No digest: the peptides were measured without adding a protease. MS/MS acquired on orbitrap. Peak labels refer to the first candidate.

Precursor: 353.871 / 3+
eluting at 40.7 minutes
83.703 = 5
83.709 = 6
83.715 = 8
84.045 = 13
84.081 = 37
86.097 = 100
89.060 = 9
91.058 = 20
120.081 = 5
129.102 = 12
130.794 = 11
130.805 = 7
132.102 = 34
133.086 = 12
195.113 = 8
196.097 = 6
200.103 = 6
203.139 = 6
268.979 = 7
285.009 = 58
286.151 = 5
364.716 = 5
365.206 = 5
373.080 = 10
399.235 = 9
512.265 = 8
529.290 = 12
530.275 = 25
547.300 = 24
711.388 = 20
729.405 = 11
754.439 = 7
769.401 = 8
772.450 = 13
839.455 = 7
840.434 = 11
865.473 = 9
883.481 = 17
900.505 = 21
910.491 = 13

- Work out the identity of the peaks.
  132.10  y1 +L
203.14  y2 +A
286.15  b2 +ER
399.24  b3 +I
530.28  b4 +M
729.41  b6 +KA
365.21  b6²⁺
512.27  b4-H2O
839.46  b7-H2O
840.43  b7-NH3
910.49  b8-H2O
200.10  int AQ
84.05  immonium E-H2O
84.08  immonium K-NH3
86.10  immonium L/I

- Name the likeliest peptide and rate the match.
  ERIMKAQAL
P(correct): 0.99
Competing matches: none

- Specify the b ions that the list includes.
  b2, b3, b4 and b6.

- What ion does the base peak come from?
  At m/z 86.097: immonium L/I, corresponding to the immonium ion of leucine or isoleucine.